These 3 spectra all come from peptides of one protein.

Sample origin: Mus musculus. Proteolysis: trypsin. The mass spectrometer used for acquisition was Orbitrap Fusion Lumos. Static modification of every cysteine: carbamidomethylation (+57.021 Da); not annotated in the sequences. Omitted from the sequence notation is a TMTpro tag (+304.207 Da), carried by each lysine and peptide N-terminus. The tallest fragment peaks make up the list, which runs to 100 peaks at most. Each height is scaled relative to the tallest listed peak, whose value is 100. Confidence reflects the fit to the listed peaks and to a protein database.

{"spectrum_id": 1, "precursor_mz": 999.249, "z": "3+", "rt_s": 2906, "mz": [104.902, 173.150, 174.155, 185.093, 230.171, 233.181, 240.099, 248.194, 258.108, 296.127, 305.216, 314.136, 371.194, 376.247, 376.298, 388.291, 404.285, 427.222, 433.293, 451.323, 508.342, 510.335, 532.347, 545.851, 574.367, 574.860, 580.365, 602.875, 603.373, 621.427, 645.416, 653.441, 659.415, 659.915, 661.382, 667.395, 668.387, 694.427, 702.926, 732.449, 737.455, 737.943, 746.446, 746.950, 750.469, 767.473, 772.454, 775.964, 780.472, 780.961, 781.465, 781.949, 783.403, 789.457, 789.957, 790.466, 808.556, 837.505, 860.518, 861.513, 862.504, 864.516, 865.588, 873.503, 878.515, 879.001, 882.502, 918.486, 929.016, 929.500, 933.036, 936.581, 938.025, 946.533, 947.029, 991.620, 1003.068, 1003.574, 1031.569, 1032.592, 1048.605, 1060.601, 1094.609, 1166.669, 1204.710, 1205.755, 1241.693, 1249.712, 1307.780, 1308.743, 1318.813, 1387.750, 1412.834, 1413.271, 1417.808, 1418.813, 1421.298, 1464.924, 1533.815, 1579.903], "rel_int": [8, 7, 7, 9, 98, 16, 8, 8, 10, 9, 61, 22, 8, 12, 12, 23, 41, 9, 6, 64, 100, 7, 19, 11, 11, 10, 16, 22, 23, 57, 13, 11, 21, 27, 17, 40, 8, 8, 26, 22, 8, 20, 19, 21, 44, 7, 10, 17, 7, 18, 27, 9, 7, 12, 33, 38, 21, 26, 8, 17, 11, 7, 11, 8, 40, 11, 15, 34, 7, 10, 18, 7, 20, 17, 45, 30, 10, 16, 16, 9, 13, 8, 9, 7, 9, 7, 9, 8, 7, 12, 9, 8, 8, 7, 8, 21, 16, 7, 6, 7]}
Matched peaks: y1 451.323, y2 508.342, y3 621.427, y4 750.469, y5 878.515, y6 991.620, y10 1417.808, y20^2 1094.609, b1 376.247, b2 808.556, b3 865.588, b3^2 433.293, b5^2 510.335, b6^2 545.851, b7^2 574.367, b8 1204.710, b8^2 602.875, b9^2 659.415, b10^2 702.926, b11^2 746.446, b12^2 789.957, b15^2 946.533, b16^2 1003.068, y4-18 732.449, y5-18 860.518, y5-17 861.513, b11-17^2 737.943, b12-18^2 780.961, b14-17^2 873.503, b15-17^2 938.025, int PSE-18 296.127, int PSE 314.136, int LQE 371.194, int PSEI 427.222, tag ion 305.216, b8^2 M+1 603.373, b9^2 M+1 659.915, b11^2 M+1 746.950, b12-18^2 M+1 781.465, b12^2 M+1 790.466, b16^2 M+1 1003.574
Hits:
  AKGPGAGGLSSSPSEILQELGK (0.99)

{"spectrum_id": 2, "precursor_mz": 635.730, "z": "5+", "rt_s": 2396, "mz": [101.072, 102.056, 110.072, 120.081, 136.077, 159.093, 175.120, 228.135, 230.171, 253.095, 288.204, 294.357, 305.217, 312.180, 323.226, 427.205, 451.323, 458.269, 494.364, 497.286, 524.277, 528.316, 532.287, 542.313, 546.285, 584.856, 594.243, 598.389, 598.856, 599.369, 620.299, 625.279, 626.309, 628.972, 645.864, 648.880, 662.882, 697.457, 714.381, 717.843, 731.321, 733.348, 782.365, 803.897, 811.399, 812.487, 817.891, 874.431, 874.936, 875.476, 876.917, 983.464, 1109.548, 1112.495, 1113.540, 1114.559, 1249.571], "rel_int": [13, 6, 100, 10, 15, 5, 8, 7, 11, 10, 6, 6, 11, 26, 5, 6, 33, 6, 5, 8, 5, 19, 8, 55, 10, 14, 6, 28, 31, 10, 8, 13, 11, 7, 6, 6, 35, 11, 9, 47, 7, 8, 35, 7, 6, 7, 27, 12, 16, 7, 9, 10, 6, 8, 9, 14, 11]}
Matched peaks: y1 451.323, y2 598.389, y3 697.457, y4 812.487, y9^2 714.381, b6^2 546.285, b9^2 717.843, b10^2 782.365, b11^2 817.891, b12^2 874.431, b13^3 628.972, b16^2 1113.540, int HD 253.095, imm E 102.056, imm H 110.072, imm F 120.081, imm W 159.093, tag ion 305.217, b12^2 M+1 874.936
Hits:
  DRWNNTPMDEALHFGHHDVFK (0.90)

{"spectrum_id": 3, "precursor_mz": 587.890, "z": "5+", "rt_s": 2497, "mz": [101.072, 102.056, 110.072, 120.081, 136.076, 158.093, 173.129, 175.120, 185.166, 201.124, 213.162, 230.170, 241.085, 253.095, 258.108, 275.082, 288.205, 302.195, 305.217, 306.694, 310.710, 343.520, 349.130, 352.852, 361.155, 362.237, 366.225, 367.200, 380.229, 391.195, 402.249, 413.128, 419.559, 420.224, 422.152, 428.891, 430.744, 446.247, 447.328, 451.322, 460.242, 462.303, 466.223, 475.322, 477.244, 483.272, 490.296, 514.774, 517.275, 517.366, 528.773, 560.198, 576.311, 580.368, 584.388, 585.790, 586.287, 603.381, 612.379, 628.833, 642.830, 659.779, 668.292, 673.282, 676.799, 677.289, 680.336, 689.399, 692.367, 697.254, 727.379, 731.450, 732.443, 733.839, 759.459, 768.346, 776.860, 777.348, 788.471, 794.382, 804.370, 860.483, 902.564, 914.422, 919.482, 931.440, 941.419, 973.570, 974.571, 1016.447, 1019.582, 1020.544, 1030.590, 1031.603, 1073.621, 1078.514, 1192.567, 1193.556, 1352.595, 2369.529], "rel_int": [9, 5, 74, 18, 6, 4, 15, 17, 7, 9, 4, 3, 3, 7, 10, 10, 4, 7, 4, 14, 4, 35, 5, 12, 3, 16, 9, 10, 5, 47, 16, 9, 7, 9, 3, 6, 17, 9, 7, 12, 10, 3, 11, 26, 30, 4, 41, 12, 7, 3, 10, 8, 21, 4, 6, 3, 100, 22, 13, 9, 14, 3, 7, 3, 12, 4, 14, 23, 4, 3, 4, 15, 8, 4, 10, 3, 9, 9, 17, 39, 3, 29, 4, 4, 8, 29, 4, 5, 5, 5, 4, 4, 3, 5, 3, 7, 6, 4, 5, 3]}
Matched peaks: y1 175.120, y2 288.205, y3 402.249, y4 517.275, y5 680.336, y6 794.382, y7 931.440, y7^2 466.223, y8 1078.514, y9 1192.567, y10 1352.595, y10^2 676.799, y12^2 776.860, b1 362.237, b2 475.322, b3 612.379, b3^2 306.694, b4 759.459, b4^2 380.229, b5 919.482, b5^2 460.242, b6^2 528.773, b6^3 352.852, b7^2 586.287, b7^3 391.195, b8^2 642.830, b8^3 428.891, b9^2 692.367, y1-17 158.093, y6-17 777.348, y7-17 914.422, y10-17^2 668.292, y12-17^2 768.346, a2 447.328, a3 584.388, int SL-28 173.129, int LV-28 185.166, int SL 201.124, int LV 213.162, int HD 253.095, int CN 275.082, int SLC 361.155, int CHD 413.128, int CNF 422.152, int FCHD 560.198, imm H 110.072, imm F 120.081, imm Y 136.076, tag ion 305.217
Hits:
  GIHFCHDLVSLCNFHNYDNLR (0.99)

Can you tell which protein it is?
Glutaminase kidney isoform, mitochondrial (Gls, D3Z7P3).

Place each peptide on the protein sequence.
AKGPGAGGLSSSPSEILQELGK (64-85), GIHFCHDLVSLCNFHNYDNLR (519-539), DRWNNTPMDEALHFGHHDVFK (622-642).

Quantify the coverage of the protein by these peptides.
Coverage 9% (64/674 residues).